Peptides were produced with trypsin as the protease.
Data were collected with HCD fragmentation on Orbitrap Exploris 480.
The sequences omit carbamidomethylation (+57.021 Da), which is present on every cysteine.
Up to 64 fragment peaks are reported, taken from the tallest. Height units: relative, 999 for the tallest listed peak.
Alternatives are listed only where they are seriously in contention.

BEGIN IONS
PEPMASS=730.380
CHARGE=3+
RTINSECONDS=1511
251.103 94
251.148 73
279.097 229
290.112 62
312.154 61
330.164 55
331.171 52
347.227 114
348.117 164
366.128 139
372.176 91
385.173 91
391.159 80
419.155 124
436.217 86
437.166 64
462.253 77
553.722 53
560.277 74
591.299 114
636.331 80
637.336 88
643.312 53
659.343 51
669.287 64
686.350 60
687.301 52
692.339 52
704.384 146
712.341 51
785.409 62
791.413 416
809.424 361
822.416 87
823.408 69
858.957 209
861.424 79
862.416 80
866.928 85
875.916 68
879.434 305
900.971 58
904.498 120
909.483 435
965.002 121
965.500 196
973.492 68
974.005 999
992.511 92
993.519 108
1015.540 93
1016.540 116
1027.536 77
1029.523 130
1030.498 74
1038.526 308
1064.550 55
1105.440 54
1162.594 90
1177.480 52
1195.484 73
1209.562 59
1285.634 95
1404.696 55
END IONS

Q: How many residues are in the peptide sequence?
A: 20 residues long.

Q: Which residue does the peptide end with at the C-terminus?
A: K (lysine).

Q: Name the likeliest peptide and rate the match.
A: LEETVGRLESGNLSLEDSLK (prob. 99%)

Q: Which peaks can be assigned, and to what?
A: 312.154 (int(ETV-H2O)); 330.164 (int(ETV)); 347.227 (y3); 372.176 (b3); 462.253 (y4); 591.299 (y5); 643.312 (b12++); 704.384 (y6); 785.409 (b7); 791.413 (y7); 809.424 (y15++); 858.957 (y16++); 900.971 (y17-NH3++); 904.498 (y8); 909.483 (y17++); 965.002 (y18-H2O++); 965.500 (y18-NH3++); 974.005 (y18++); 1027.536 (b9); 1029.523 (y19-H2O++); 1038.526 (y19++); 1162.594 (y11); 1285.634 (b12)

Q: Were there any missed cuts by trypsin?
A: Number missed: 1, directly after R7.

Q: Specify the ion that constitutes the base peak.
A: The peak at m/z 974.005 is assigned to y18++, which represents the last 18 residues (ETVGRLESGNLSLEDSLK), charge 2+.

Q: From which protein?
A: Exodeoxyribonuclease 7 small subunit (xseB, A0A7Y4ID18), residues 31 to 50.